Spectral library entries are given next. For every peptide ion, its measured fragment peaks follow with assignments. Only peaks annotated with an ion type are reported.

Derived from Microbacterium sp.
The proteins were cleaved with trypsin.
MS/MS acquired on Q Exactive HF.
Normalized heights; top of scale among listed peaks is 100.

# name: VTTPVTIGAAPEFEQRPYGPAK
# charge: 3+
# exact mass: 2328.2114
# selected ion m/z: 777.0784
169.133 (100.0) (internal PV-CO)
1418.703 (83.7) (y12)
183.113 (75.6) (b2-H2O)
298.175 (70.8) (y3-NH3)
197.128 (66.2) (internal PV)
284.160 (46.9) (b3-H2O)
187.144 (30.4) (internal TI-CO)
201.123 (27.7) (b2)
916.483 (26.7) (y8)
173.128 (21.2) (a2)
1617.809 (19.4) (y15)
381.213 (18.5) (b4-H2O)
199.108 (18.2) (internal TP)
171.113 (17.4) (internal IG)
1489.748 (17.2) (y13)
315.202 (15.9) (y3)
809.405 (15.9) (y15 2+)
372.226 (15.1) (y4)
709.854 (15.1) (y12 2+)
399.222 (14.8) (b4)
1192.609 (13.5) (y10)
632.343 (11.9) (y6)
254.149 (11.3) (internal TIG-H2O)
227.103 (11.1) (internal PE)
215.139 (10.9) (internal TI)
411.259 (10.4) (internal PVTI)
272.160 (9.9) (internal TIG)
343.196 (9.9) (internal TIGA)
242.150 (9.0) (internal IGA)
181.097 (8.6) (internal TP-H2O)
1045.551 (7.8) (y9)
Conf.: 0.99